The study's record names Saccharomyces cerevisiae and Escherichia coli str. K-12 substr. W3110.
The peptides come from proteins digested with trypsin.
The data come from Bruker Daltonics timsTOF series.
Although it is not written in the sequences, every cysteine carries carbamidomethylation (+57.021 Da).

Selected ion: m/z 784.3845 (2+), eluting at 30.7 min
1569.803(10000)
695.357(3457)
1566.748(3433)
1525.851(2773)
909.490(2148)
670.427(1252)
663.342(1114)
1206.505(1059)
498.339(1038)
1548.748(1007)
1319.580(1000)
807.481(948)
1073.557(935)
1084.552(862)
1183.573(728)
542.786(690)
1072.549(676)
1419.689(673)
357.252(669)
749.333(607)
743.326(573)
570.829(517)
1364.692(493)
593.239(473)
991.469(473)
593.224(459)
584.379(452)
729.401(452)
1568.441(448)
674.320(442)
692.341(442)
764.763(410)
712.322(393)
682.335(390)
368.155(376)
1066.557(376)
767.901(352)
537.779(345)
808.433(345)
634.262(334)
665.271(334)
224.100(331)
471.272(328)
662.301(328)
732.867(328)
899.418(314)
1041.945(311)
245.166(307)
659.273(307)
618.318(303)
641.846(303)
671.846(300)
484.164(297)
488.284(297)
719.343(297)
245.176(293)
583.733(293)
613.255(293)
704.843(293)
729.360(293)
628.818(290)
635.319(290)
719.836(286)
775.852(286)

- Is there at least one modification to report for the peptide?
  The answer is no.

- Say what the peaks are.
  695.357 = y6, 808.433 = y7 +I, 909.490 = y8 +T, 1072.549 = y9 +Y, 682.335 = y11++ +YQ, 368.155 = b3 +FGY, 659.273 = b5 +QY, 1183.573 = y10-NH3, 1319.580 = b11-NH3, 775.852 = precursor-NH3++

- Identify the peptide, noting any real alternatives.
  FGYQYTIPTHQGR (0.99)